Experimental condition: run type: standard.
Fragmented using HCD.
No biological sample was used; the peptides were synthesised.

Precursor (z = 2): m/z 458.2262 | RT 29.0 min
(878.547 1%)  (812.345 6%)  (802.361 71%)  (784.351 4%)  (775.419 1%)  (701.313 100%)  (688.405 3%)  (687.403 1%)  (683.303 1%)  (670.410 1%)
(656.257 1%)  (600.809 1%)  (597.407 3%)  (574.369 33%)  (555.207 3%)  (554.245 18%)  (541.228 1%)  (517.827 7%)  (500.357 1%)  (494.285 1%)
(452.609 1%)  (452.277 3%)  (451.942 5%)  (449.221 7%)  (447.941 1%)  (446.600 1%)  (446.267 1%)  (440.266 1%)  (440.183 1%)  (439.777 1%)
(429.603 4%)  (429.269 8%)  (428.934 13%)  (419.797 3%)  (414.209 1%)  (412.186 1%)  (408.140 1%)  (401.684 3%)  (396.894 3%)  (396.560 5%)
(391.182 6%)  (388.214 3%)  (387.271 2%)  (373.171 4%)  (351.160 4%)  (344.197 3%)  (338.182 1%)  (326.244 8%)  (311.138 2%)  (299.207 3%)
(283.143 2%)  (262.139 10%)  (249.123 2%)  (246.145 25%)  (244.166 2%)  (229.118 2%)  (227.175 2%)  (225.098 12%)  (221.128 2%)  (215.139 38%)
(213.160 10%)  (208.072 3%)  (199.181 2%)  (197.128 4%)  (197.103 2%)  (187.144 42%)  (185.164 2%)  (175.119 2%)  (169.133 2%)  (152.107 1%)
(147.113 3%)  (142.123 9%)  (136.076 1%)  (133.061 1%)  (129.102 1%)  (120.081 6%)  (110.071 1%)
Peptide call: ITFYEDK
Certainty: very high
Modifications: none; Molecular formula: C43H62N8O14; Theoretical neutral mass: 914.4385 Da; Explained intensity: 62%; Neutral mass: 914.438 Da; Order not shown by the fragments: none
Explained peaks: 147.113 is y1, 262.139 is y2, 391.182 is y3, 554.245 is y4, 701.313 is y5, 351.160 is y5++, 802.361 is y6, 401.684 is y6++, 215.139 is b2, 129.102 is y1-H2O, 373.171 is y3-H2O, 683.303 is y5-H2O, 784.351 is y6-H2O, 197.128 is b2-H2O, 344.197 is b3-H2O, 187.144 is a2, 449.221 is parent-H2O++, 221.128 is int. TF-CO, 249.123 is int. TF, 283.143 is int. FY-CO, 311.138 is int. FY, 408.140 is int. YED, 412.186 is int. TFY, 440.183 is int. FYE, 541.228 is int. TFYE, 555.207 is int. FYED, 120.081 is imm. F, 136.076 is imm. Y